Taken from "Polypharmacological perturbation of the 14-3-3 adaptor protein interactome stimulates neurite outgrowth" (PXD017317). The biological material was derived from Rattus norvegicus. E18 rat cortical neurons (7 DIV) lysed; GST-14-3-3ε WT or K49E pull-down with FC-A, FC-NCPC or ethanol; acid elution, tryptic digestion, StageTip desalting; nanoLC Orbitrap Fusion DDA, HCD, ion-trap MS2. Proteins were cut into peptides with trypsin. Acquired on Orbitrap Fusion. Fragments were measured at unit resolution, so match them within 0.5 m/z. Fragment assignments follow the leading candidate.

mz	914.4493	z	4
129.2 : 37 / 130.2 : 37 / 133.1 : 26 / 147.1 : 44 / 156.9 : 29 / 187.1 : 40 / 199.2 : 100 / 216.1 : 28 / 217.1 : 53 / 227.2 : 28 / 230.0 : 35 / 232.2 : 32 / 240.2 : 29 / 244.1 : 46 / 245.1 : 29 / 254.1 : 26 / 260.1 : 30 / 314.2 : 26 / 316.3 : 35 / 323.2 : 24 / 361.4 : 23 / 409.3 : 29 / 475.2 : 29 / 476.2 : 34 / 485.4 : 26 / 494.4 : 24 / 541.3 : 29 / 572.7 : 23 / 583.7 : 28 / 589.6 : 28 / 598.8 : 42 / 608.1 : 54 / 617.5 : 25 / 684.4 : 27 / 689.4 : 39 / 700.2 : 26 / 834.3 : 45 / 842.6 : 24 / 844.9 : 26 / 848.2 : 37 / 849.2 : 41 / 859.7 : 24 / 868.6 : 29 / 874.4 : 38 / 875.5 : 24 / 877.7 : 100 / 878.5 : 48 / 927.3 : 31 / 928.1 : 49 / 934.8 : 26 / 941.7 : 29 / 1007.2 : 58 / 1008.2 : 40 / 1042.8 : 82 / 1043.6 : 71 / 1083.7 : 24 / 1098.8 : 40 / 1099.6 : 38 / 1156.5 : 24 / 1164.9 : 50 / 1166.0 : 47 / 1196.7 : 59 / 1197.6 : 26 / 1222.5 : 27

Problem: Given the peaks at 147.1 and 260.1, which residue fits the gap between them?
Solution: Subtraction gives 113.0, which matches the residue mass of leucine or isoleucine (L/I) (113.1).

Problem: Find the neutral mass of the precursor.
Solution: 3653.768 Da, which is the difference m/z − 1.00728 multiplied by 4.

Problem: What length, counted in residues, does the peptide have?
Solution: Residues: 33.

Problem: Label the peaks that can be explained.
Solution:
y(1)-H2O 129.2
y(1) 147.1
a(2) 199.2
b(2) 227.2
y(2) 260.1
y(3) 361.4
y(4) 475.2
y(11) 2+ 684.4
y(6) 689.4
y(22) 3+ 848.2
y(16) 2+ 927.3
y(17) 2+ 1007.2
y(18) 2+ 1042.8
y(20) 2+ 1164.9
b(23) 2+ 1222.5

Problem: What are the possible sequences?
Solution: LLQDSLGGNSQTIMIAC[Carbamidomethyl]VSPSDRDFMETLNTLK
How sure: 0.99